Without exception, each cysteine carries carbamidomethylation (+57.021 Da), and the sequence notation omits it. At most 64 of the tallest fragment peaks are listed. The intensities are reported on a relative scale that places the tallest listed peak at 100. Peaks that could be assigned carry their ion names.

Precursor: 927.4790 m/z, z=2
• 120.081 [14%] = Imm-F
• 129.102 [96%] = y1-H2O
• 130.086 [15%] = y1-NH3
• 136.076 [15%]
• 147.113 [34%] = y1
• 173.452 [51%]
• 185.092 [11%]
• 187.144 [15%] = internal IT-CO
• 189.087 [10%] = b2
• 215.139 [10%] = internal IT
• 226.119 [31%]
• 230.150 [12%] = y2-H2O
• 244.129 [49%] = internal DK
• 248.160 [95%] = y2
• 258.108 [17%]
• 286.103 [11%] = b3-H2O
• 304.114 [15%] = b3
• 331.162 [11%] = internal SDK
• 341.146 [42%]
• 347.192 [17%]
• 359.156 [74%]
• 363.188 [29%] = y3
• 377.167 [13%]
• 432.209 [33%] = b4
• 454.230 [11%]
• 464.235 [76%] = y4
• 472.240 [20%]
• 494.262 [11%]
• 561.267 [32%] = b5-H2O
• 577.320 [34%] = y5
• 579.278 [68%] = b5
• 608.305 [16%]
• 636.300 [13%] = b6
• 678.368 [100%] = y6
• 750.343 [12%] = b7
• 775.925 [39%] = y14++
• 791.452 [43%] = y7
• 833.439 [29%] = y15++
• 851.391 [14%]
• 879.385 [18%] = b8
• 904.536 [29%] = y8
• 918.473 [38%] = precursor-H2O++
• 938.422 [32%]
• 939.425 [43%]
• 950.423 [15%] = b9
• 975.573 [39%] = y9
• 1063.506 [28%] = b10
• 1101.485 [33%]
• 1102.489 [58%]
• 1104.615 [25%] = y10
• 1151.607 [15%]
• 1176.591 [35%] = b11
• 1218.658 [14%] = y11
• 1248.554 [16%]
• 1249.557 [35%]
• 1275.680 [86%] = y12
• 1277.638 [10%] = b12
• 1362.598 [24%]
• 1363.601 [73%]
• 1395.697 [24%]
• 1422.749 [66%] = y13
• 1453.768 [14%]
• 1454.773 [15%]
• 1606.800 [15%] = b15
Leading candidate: TSDKFGNEALITITDTK (99%)
Error: +0.9 ppm | Cleavages seen: 15 of 16 | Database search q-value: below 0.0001 | Species: Sulfurospirillum multivorans | Observed mass: 1852.943 Da
Apparently also in the isolation window: SSTTINFYSNENFAEK (2+), giving y3 347.192, b4 377.167, y4 494.262, y5 608.305, y7 851.391, y8 938.422, y9 1101.485, y10 1248.554, y11 1362.598

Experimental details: Species listed for the study: Sulfurospirillum multivorans and Sulfurospirillum cavolei NBRC 109482. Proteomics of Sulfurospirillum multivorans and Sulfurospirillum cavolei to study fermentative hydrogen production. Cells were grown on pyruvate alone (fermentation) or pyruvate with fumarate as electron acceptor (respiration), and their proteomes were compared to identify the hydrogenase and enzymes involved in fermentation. Experimental condition: material: cells; extract: crude extract, short SDS gel cleanup. Proteolytic enzyme: trypsin. Instrument and fragmentation method: Orbitrap Fusion, HCD.